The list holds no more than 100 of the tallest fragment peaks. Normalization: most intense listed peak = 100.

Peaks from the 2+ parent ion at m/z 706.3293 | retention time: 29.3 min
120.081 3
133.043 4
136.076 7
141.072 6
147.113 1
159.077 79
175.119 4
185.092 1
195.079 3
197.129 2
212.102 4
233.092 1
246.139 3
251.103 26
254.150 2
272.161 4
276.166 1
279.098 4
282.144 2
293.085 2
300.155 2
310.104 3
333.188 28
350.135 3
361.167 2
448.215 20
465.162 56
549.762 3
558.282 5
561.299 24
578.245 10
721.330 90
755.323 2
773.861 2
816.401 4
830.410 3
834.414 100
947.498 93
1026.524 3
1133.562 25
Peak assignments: 175.119 -> y(1) | 276.166 -> y(2) | 333.188 -> y(3) | 448.215 -> y(4) | 561.299 -> y(5) | 721.330 -> y(6) | 361.167 -> y(6)²⁺ | 834.414 -> y(7) | 947.498 -> y(8) | 1133.562 -> y(9) | 279.098 -> b(2) | 465.162 -> b(3) | 578.245 -> b(4) | 816.401 -> y(7)-H2O | 558.282 -> y(9)-H2O²⁺ | 251.103 -> a(2) | 159.077 -> int GT | 272.161 -> int E[Carbamidomethyl]L-CO | 282.144 -> int E[Carbamidomethyl]L-H2O | 300.155 -> int E[Carbamidomethyl]L | 350.135 -> int YE[Carbamidomethyl] | 133.043 -> immonium C(cam) | 136.076 -> immonium Y
Match: DYE[Carbamidomethyl]LLC[Carbamidomethyl]LDGTR
Confidence: 0.90
Formula: C59H94N16O22S
Calculated mass: 1410.6449 Da
Share of listed intensity explained: 93%
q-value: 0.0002
Protein: Serotransferrin (TF, P02787)
Residues: 577-587
Order not fixed by the main ion series: D1-Y2

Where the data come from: Biological source: Homo sapiens. The sample: material: amniotic fluid. Digestion protease: trypsin. Measurements were performed with Orbitrap Exploris 480 as the instrument.